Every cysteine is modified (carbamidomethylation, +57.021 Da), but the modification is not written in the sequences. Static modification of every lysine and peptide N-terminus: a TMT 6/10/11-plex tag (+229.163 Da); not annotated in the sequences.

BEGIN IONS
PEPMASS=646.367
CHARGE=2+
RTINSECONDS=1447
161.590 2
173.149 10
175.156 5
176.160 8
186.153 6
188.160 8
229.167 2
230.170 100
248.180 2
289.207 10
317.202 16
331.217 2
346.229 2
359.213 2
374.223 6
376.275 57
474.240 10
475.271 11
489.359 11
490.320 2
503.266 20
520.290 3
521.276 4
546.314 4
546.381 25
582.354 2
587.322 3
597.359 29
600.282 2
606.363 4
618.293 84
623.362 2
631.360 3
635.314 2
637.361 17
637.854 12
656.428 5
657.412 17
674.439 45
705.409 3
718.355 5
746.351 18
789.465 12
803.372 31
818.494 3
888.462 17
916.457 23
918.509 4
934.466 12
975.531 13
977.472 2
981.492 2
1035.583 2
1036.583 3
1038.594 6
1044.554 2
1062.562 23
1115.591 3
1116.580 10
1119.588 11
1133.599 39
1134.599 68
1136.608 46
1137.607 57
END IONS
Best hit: SGEDQGIK
Confidence: almost certain
Molecular formula: C49[13C]8H96N12[15N]2O19
Intensity explained: 58%
Bonds covered: 7 of 7
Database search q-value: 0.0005
Stretches of unproven order: none
Peaks accounted for:
376.275  y1
489.359  y2
546.381  y3
674.439  y4
789.465  y5
918.509  y6
975.531  y7
317.202  b1
374.223  b2
503.266  b3
618.293  b4
746.351  b5
803.372  b6
916.457  b7
656.428  y4-H2O
657.412  y4-NH3
600.282  b4-H2O
289.207  a1
346.229  a2
475.271  a3
718.355  a5
888.462  a7
637.361  prec-H2O 2+
637.854  prec-NH3 2+
230.170  intact tag

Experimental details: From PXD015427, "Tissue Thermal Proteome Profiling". Organism(s): Rattus norvegicus. Protease used: trypsin. Instrument: Q Exactive; fragmentation: HCD.